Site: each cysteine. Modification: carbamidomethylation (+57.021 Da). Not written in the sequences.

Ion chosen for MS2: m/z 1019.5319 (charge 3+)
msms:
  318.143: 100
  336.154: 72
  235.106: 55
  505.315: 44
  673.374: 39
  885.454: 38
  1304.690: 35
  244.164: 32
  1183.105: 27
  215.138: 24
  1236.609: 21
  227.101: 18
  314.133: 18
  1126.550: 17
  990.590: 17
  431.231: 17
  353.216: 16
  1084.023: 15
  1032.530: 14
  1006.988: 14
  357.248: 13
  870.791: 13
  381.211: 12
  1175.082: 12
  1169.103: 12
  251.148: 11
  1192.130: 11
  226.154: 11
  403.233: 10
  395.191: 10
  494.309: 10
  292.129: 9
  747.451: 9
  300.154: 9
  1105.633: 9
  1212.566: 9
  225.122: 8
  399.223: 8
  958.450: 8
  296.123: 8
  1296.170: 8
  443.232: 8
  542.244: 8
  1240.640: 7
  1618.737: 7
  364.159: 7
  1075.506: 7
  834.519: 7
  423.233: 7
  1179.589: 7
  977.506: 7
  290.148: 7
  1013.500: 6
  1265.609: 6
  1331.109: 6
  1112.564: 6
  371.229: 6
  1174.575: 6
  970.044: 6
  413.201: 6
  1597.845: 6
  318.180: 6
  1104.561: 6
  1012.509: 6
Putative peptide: SFTLPESVEEGGVKAEYKDGVLNLHLPK
Estimated confidence: good
Modifications: none | Intensity explained: 51% | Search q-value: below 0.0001 | Protein: Heat shock protein, Hsp20 family (NITMOv2_2089, A0A0K2GC20) | Species: Nitrospira moscoviensis | Residues whose order the peaks leave open: S1-F2, P5-K18, G20-V21, L22-L24, P27-K28
Ions assigned: 244.164 y2 +PK, 357.248 y3 +L, 494.309 y4 +H, 834.519 y7 +LNL, 990.590 y9 +GV, 1105.633 y10 +D, 1304.690 y24²⁺, 235.106 b2 +SF, 336.154 b3 +T, 226.154 y2-H2O, 1183.105 y22-NH3²⁺, 1296.170 y24-NH3²⁺, 318.143 b3-H2O, 431.231 b4-H2O, 215.138 internal TL, 227.101 internal PE, 251.148 internal LH, 296.123 internal PES-H2O, 314.133 internal PES, 413.201 internal PESV, 542.244 internal PESVE
Another precursor seems to contribute: EIGVMPEHPGPPPENNQGFFPDHLFTR (3+), giving 300.154 b3, 399.223 b4, 423.233 y3, 673.374 y5, 885.454 y7, 1179.589 y9, 1236.609 y10

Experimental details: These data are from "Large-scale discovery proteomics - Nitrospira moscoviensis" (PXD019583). Species of origin: Nitrospira moscoviensis. Sample details: run type: fraction series; strain: M-1; genome: NZ_CP011801.1; material: cells; medium: NOB mineral salts medium with nitrite; setting: membrane bioreactor, steady state; extract: soluble protein fraction, high pH reversed-phase fractionated; fraction: high pH fraction 6. The peptides come from proteins digested with trypsin. Tandem mass spectra were obtained on Q Exactive.